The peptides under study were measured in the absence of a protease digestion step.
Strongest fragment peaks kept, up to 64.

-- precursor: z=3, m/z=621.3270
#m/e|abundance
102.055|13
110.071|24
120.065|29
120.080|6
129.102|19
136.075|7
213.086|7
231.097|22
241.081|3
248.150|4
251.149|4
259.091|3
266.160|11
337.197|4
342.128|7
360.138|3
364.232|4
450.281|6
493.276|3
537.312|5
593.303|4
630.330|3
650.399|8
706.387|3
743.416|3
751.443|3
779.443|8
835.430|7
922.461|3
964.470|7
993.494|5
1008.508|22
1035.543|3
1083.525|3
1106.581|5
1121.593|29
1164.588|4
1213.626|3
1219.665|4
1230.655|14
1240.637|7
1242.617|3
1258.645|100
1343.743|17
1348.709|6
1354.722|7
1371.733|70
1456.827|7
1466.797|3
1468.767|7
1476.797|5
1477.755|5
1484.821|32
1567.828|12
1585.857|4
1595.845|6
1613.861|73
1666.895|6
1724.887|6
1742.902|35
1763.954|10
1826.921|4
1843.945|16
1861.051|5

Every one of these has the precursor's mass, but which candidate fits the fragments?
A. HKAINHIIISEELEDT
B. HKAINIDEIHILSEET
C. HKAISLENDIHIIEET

Answer: C
Matching the b and y ions to the spectrum gives 6 for A, 8 for B and 16 for C.

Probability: 0.99
Labelled peaks:
120.065 → y1 +T
1083.525 → y9
1724.887 → y15
266.160 → b2 +HK
337.197 → b3 +A
450.281 → b4 +I
537.312 → b5 +S
650.399 → b6 +L
779.443 → b7 +E
1008.508 → b9 +ND
1121.593 → b10 +I
1258.645 → b11 +H
1371.733 → b12 +I
1484.821 → b13 +I
1613.861 → b14 +E
1742.902 → b15 +E
102.055 → y1-H2O
231.097 → y2-H2O
360.138 → y3-H2O
248.150 → b2-H2O
1240.637 → b11-H2O
1466.797 → b13-H2O
1595.845 → b14-H2O
751.443 → a7
1230.655 → a11
1343.743 → a12
1456.827 → a13
1585.857 → a14
241.081 → internal-EE-H2O
251.149 → internal-IH
259.091 → internal-EE
364.232 → internal-IHI
493.276 → internal-HIIE
110.071 → immonium H